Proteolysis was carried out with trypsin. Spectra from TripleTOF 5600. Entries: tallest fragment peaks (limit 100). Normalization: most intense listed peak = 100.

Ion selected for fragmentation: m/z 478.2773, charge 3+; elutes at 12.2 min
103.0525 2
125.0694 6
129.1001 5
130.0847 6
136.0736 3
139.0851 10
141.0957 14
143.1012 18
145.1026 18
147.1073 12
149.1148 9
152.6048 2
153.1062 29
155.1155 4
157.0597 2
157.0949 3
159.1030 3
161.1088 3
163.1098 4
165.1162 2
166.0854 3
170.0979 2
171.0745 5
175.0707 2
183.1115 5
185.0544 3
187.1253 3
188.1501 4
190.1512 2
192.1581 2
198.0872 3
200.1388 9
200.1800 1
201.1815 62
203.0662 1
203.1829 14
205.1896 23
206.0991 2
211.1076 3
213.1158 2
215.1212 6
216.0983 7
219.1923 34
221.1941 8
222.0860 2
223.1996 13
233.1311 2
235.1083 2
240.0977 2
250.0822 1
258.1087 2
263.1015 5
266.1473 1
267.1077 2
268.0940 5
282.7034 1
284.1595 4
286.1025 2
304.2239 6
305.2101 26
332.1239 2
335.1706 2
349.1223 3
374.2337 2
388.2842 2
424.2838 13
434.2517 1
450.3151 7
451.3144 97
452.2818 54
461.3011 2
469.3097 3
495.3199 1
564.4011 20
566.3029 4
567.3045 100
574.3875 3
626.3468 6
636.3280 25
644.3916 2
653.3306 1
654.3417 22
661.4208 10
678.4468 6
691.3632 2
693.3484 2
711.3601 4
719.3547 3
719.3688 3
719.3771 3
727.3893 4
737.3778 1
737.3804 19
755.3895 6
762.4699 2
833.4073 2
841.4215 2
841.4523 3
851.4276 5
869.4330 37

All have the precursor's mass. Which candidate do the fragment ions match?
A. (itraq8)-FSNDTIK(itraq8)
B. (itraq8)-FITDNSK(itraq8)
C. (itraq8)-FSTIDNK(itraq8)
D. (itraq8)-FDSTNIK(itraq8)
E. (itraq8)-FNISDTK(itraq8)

Which one? D, (itraq8)-FDSTNIK(itraq8).

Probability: 99%
Fragment assignments: 451.31: y1 +K(itraq8), 564.40: y2 +I, 282.70: y2 2+, 678.45: y3 +N, 452.28: b1 +(itraq8)-F, 567.30: b2 +D, 654.34: b3 +S, 755.39: b4 +T, 869.43: b5 +N, 661.42: y3-NH3, 762.47: y4-NH3, 636.33: b3-H2O, 737.38: b4-H2O, 851.43: b5-H2O, 424.28: a1, 626.35: a3, 727.39: a4, 175.07: int(DS-CO), 185.05: int(DS-H2O), 198.09: int(TN-H2O), 203.07: int(DS), 216.10: int(TN)